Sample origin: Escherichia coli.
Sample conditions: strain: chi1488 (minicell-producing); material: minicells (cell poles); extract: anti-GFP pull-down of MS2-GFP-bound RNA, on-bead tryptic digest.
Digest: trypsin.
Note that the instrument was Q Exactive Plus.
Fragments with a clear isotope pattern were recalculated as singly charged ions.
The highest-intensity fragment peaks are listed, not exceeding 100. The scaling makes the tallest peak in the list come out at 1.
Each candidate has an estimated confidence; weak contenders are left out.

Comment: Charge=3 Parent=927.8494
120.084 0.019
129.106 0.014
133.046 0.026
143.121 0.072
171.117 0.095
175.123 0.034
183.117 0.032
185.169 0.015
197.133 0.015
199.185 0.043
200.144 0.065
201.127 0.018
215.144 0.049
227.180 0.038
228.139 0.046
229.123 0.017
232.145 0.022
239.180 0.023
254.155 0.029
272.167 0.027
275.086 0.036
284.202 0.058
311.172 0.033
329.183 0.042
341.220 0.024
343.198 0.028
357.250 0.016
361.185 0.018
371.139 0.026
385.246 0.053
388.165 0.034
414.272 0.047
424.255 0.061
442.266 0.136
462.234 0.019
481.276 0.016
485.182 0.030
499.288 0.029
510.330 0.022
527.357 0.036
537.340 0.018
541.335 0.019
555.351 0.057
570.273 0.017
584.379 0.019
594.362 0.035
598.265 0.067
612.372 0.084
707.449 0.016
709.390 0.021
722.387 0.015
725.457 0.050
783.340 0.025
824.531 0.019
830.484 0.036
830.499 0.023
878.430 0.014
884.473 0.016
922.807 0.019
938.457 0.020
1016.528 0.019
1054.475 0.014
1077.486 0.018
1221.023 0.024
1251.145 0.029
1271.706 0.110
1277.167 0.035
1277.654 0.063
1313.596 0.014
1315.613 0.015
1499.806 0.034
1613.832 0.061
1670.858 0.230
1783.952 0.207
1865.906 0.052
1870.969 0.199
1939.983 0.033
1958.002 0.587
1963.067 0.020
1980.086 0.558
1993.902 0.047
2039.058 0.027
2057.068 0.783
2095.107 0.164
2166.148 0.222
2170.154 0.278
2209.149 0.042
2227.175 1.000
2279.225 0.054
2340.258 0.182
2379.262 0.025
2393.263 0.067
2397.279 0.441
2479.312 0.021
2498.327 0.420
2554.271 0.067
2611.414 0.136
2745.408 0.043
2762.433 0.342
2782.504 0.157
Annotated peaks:
m/z 361.185: y3
m/z 1499.806: y13
m/z 1613.832: y14
m/z 1670.858: y15
m/z 1783.952: y16
m/z 1870.969: y17
m/z 1958.002: y18
m/z 2057.068: y19
m/z 2170.154: y20
m/z 2227.175: y21
m/z 2340.258: y22
m/z 2397.279: y23
m/z 2498.327: y24
m/z 2611.414: y25
m/z 385.246: b4
m/z 442.266: b5
m/z 555.351: b6
m/z 612.372: b7
m/z 725.457: b8
m/z 824.531: b9
m/z 1939.983: y18-H2O
m/z 2039.058: y19-H2O
m/z 2209.149: y21-H2O
m/z 2379.262: y23-H2O
m/z 424.255: b5-H2O
m/z 537.340: b6-H2O
m/z 594.362: b7-H2O
m/z 707.449: b8-H2O
m/z 357.250: a4
m/z 414.272: a5
m/z 527.357: a6
m/z 584.379: a7
m/z 329.183: int. TGLG
m/z 341.220: int. GLGI
Possible peptides:
1. AVITGLGIVSSIGNNQQEVLASLREGR (very strong, 99%)
Chemical formula: C118H205N37O40
Monoisotopic mass: 2780.5145 Da
Share of listed intensity explained: 61%
Bonds covered: 14 of 26
Precursor neutral mass: 2780.526 Da
Stretches of unproven order: A1-V2, N15-R24, E25-R27